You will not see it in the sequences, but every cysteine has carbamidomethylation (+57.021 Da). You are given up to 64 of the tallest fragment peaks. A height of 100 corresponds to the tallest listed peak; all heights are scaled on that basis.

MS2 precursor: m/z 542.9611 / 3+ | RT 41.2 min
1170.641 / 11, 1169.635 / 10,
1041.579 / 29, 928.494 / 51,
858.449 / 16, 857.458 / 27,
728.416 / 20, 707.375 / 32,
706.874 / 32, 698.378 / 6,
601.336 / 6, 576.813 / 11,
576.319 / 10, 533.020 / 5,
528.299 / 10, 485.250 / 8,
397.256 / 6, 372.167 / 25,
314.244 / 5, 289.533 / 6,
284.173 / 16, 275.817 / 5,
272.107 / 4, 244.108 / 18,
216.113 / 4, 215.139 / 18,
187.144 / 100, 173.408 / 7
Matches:
1. TIGWQIAESLMIHK (0.99)
Elemental formula: C74H119N19O20S
Calculated monoisotopic mass: 1625.8599 Da
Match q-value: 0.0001
Protein match: Glutathione import ATP-binding protein GsiA (gsiA1, A0A0D8FYT6)
Neutral mass: 1625.861 Da
Stretches of unproven order: T1-I2, G3-W4, S9-L10, H13-K14
Peaks accounted for: [(187.144, "a2"), (215.139, "b2"), (216.113, "int. GW-CO"), (244.108, "int. GW"), (284.173, "y2"), (372.167, "int. GWQ"), (397.256, "y3"), (485.250, "int. IGWQ"), (528.299, "y4"), (576.319, "y10-H2O^2"), (576.813, "y10-NH3^2"), (706.874, "y12^2"), (707.375, "y12^2 iso1"), (728.416, "y6"), (857.458, "y7"), (928.494, "y8"), (1041.579, "y9"), (1169.635, "y10"), (1170.641, "y10 iso1")]

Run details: The specimen is from Ferrimicrobium acidiphilum DSM 19497. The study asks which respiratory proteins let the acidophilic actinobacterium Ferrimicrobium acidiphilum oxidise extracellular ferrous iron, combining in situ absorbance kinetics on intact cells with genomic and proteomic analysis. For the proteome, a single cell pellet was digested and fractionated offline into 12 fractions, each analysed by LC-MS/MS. Recorded for this sample: strain: DSM 19497; material: cells. Protein digestion was performed with trypsin. Fragmentation by HCD; spectra measured on Orbitrap Fusion.